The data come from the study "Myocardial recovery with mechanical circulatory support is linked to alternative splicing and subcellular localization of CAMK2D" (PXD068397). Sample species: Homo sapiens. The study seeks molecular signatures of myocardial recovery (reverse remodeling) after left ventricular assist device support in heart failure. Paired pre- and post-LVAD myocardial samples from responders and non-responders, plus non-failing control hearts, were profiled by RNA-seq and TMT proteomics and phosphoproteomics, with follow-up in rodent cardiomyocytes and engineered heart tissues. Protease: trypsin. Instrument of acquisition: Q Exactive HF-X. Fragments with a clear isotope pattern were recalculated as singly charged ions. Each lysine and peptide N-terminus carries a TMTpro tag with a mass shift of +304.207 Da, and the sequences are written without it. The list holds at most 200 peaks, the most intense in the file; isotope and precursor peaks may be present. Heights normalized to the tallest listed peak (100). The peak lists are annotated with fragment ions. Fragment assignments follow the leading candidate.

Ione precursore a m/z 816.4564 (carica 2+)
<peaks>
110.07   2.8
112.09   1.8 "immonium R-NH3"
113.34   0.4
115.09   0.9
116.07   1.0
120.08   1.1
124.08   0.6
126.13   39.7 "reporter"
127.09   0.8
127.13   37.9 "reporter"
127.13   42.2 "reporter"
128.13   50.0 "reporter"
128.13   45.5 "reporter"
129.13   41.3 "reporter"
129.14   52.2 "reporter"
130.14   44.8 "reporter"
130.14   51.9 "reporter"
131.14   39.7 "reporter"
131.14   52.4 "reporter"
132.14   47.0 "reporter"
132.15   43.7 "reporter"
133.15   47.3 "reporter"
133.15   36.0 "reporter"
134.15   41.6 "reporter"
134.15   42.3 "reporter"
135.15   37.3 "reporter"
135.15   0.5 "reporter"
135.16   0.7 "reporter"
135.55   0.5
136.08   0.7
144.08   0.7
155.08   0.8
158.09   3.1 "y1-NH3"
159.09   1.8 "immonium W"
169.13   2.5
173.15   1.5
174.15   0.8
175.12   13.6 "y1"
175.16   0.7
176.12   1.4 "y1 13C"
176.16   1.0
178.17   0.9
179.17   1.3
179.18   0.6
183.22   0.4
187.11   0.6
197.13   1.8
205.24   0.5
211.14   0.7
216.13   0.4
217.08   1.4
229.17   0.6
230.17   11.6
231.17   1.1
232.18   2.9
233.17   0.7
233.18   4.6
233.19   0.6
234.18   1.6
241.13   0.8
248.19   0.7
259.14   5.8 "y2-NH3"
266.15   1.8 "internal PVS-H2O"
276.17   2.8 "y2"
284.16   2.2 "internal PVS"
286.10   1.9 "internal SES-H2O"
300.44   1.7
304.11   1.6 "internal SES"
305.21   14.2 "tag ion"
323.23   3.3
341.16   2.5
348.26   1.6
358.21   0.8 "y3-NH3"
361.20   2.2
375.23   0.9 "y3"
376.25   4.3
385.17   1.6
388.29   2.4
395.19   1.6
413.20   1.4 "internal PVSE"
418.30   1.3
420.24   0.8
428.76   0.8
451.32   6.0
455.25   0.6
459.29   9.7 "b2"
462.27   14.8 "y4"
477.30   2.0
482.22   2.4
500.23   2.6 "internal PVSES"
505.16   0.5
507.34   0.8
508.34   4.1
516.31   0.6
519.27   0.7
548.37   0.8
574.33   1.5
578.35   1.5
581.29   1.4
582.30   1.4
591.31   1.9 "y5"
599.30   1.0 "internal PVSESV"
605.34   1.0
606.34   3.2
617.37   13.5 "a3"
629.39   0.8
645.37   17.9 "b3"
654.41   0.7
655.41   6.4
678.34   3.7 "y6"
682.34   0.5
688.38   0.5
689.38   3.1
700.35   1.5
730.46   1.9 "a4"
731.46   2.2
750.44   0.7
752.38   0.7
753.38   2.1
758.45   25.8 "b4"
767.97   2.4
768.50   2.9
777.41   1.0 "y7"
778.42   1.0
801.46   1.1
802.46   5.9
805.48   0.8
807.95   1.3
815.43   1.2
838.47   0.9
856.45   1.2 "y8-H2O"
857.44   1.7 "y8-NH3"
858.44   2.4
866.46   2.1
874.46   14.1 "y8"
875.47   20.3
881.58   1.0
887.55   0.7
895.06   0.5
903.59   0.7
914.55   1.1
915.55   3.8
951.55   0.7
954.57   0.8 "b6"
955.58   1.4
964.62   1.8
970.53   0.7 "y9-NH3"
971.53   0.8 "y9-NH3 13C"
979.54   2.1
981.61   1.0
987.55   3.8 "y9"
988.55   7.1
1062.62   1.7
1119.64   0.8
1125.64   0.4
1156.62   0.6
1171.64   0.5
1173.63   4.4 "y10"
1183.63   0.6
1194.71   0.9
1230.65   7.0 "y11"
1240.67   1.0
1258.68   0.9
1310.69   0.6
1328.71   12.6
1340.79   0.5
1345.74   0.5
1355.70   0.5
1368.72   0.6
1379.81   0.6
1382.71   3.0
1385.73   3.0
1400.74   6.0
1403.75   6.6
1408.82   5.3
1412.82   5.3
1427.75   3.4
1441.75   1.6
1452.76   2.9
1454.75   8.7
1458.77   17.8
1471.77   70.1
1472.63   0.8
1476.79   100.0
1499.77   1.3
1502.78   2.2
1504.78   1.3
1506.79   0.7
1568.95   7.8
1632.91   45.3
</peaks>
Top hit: PGWLPVSESVTR
Certainty: very high
Error: -1.3 ppm; Bond coverage: 11 of 11; Protein: Titin (TTN, Q8WZ42); Location: 30804-30815; Neutral mass: 1630.898 Da; Order not fixed by the main ion series: none